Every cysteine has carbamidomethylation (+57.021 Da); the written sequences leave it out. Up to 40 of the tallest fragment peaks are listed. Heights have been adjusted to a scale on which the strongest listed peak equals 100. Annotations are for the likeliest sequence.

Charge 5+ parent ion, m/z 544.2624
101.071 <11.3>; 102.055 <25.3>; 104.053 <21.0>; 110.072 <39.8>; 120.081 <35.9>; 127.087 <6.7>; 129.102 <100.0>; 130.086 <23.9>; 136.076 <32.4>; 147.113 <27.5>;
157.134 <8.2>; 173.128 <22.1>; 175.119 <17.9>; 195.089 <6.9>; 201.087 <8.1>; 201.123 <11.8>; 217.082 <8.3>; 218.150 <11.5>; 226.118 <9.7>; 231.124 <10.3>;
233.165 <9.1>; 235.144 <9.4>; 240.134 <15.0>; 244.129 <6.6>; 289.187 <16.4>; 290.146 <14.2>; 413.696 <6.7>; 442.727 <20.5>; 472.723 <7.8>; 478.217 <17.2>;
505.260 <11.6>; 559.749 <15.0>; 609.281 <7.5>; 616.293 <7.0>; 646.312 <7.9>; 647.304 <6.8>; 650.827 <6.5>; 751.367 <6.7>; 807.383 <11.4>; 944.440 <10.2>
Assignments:
imm Q	101.071
imm E	102.055
imm M	104.053
imm H	110.072
y1-18	129.102
y1-17	130.086
imm Y	136.076
y1	147.113
internal GH	195.089
internal AE	201.087
y2-17	201.123
internal TD	217.082
y2	218.150
y5-18^2	244.129
y3	289.187
b8^2	413.696
y9^2	472.723
b9^2	478.217
y5	505.260
b10^2	559.749
b11^2	609.281
y6-17	616.293
y12^2	650.827
y8	807.383
y9	944.440
Proposed peptide: MDKSAVGHEYVAEVEKHSSQTDAAK (90%)
Mods: none; Elemental formula: C114H181N33O42S; Monoisotopic mass: 2716.2763 Da; Error: -0.2 ppm; Share of listed intensity explained: 69%; Organism: Homo sapiens; Neutral mass: 2716.276 Da; Stretches of unproven order: M1-H8, A12-E13, V14-K16, S18-Q20, T21-D22

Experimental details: The sample was prepared from Homo sapiens. Conditions of this sample: material: peripheral blood mononuclear cells; treatment: inflammatory stimulation; extract: nuclear proteins; method: Q Exactive LC-MS/MS. Proteins were cut into peptides with trypsin. MS2 fragmentation method: HCD.